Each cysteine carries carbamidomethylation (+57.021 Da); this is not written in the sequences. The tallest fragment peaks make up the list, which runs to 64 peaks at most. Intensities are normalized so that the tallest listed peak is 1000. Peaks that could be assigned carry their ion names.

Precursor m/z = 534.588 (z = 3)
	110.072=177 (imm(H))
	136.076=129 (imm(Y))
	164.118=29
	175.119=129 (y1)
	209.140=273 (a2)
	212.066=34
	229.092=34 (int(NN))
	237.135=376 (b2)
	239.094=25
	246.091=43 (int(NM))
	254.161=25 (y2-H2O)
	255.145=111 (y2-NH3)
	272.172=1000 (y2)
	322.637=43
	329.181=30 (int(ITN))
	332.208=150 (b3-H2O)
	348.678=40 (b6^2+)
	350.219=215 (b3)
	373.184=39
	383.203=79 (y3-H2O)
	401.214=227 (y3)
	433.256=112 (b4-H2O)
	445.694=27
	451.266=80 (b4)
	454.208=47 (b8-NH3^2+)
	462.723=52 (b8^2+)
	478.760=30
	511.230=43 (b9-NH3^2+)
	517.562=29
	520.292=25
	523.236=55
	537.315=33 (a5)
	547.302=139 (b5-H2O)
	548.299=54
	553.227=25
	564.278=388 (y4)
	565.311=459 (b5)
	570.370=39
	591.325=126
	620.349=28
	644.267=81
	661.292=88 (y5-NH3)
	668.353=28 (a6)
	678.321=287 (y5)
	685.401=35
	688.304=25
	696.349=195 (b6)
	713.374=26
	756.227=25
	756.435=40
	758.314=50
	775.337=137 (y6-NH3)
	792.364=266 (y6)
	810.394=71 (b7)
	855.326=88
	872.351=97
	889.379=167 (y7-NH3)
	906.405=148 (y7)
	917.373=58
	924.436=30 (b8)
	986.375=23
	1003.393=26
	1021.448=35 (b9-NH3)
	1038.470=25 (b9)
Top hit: HVITNMNNNYEPR
Confidence in the match: 99%
Modified residues: none
Formula: C67H104N22O22S
Calculated mass: 1600.7416 Da
Bond coverage: 11 of 12
Source protein: Complement C1q subcomponent subunit B (C1QB, P02746)
Residues: 144-156
Precursor neutral mass: 1600.742 Da
Residues whose order the peaks leave open: H1-V2

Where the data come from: The sample analysed here came from Homo sapiens. Method used for fragmentation: HCD.